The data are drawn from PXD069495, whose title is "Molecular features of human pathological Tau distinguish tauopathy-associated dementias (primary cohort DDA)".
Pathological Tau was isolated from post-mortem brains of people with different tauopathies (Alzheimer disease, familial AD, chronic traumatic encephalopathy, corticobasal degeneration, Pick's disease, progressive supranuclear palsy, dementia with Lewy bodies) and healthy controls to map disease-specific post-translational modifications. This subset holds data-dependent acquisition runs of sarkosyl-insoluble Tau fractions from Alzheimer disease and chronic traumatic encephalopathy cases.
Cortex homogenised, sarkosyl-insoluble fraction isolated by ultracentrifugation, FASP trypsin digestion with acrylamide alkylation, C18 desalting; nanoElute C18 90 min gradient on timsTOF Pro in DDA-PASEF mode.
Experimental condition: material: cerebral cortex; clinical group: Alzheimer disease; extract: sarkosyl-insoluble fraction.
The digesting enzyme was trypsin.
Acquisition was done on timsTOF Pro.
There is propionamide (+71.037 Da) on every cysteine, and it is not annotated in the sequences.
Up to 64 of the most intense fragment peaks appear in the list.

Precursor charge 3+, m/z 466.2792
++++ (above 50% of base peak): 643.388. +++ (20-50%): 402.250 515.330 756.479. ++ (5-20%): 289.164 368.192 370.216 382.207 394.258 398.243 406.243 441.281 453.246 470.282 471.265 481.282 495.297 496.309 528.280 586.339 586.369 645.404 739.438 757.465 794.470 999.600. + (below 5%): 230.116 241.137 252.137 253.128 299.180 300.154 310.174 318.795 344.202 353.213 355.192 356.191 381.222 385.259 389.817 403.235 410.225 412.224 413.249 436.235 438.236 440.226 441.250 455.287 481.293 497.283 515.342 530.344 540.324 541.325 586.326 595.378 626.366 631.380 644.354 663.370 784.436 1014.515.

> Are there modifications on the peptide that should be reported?
No modification to report.

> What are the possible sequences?
ANLVAATLGAILNR
Conf.: almost certain, 99%

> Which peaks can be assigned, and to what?
289.16 [y(2)]; 381.22 [b(4)-NH3]; 398.24 [b(4)]; 402.25 [y(3)]; 515.33 [y(4)]; 540.32 [b(6)]; 541.33 [y(11)-NH3 2+]; 586.37 [y(5)]; 626.37 [y(6)-NH3]; 643.39 [y(6)]; 756.48 [y(7)]; 999.60 [y(10)]